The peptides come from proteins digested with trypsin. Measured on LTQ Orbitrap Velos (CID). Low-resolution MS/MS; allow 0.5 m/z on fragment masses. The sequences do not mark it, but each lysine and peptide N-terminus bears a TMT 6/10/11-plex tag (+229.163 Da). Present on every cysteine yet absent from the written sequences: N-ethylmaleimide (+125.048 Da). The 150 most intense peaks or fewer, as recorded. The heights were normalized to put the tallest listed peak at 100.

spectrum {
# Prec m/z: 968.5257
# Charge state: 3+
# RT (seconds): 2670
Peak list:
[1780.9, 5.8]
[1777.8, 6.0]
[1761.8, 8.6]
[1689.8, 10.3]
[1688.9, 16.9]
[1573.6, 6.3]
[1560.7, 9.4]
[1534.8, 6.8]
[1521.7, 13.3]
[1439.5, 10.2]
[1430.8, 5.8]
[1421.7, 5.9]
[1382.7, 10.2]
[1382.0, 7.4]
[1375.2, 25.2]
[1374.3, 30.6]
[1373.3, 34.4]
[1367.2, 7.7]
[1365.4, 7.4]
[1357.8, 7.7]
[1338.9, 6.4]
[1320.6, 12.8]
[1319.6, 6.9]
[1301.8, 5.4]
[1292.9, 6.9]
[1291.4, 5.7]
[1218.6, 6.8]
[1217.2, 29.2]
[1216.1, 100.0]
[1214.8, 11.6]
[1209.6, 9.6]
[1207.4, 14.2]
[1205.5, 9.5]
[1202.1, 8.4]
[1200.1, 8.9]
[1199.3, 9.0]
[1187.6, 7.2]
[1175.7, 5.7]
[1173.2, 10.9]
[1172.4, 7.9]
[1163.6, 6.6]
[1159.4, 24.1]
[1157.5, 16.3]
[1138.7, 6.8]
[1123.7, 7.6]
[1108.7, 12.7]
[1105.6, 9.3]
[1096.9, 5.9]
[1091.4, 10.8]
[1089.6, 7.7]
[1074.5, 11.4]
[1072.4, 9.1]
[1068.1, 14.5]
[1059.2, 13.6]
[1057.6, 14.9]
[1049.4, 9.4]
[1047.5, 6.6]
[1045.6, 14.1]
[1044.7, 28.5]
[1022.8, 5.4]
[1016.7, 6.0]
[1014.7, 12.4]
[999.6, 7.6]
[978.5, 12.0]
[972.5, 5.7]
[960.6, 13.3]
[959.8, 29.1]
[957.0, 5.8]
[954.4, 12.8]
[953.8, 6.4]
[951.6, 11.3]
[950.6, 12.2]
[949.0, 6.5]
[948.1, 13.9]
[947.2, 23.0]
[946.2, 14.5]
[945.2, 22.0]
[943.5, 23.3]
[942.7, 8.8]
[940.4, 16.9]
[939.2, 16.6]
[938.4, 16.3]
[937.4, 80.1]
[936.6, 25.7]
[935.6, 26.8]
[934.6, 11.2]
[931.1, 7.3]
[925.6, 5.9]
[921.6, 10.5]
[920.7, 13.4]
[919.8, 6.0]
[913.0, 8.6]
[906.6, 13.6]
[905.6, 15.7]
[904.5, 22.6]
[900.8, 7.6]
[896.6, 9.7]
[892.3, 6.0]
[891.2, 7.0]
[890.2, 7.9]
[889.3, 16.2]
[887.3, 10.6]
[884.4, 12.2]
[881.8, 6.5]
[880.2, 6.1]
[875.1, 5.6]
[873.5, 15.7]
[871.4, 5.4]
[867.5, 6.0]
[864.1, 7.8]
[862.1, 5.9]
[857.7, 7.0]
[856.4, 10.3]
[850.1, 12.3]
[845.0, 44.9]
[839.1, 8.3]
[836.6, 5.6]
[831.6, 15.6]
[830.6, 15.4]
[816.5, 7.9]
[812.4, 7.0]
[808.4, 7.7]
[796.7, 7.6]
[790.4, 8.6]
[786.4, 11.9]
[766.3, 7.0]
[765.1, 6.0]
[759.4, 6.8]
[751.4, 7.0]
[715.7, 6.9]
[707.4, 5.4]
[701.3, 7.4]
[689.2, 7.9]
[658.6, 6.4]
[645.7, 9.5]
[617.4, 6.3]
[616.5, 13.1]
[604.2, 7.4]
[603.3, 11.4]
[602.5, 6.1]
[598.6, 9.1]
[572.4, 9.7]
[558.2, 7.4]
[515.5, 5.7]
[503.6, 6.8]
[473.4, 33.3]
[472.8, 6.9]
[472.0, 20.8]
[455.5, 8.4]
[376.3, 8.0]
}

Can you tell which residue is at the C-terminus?
K, that is, lysine.

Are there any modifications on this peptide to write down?
No.

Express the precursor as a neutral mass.
The calculation (m/z − 1.00728) × 3 returns 2902.555 Da.

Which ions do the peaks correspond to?
376.3 is y1 +K, 473.4 is y2 +P, 830.6 is y3 +K, 1044.7 is y5 +TI, 1214.8 is y7 +GL, 850.1 is y11++, 786.4 is b5, 873.5 is b6 +S, 1074.5 is b8 +SN, 1205.5 is b9 +M, 1439.5 is b11 +SF, 845.0 is b13++ +SY, 1216.1 is b18++, 856.4 is b6-NH3, 943.5 is y4 or b7-NH3, 1045.6 is y5 13C

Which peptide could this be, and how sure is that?
ANQNESSNMSFSYGLTIKPK
How sure: 0.99

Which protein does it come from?
Cytochrome P450 1B1 (Cyp1b1, Q64429), residues 495 to 514.